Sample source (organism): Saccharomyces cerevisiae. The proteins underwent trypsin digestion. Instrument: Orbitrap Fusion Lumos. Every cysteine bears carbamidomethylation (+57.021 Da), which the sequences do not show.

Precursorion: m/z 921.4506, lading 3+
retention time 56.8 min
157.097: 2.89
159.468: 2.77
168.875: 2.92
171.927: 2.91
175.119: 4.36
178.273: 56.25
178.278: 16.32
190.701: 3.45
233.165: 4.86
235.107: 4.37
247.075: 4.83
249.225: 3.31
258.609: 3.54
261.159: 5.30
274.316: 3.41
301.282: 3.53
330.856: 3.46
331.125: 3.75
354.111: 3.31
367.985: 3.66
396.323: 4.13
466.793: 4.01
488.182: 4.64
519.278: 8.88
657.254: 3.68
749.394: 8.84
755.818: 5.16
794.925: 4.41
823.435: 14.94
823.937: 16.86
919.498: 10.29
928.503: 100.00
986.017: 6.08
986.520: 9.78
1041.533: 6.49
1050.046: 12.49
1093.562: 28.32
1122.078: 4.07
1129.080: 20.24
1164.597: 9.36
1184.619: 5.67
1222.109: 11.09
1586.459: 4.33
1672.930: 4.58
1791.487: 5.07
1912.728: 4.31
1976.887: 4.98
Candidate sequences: {"STMDAASQDPIGGLNQASGTSLSEIRR": "90%"}
Mass error: -0.0 ppm | Matched intensity: 58% | Protein: Minichromosome maintenance protein 5 (MCM5, P29496) | Protein positions: 687-713 | Neutral mass: 2761.330 Da | Cleavage: one end was not made by the enzyme
Interpreted peaks:
y1	175.119
y15^2	794.925
y16^2	823.435
y18^2	928.503
y19^2	986.017
y20^2	1050.046
y21^2	1093.562
y22^2	1129.080
y23^2	1164.597
y24^2	1222.109
y18-H2O^2	919.498
y20-NH3^2	1041.533
b5-H2O	488.182
internal MD	247.075
internal SQD	331.125
y16^2 13C	823.937
y19^2 13C	986.520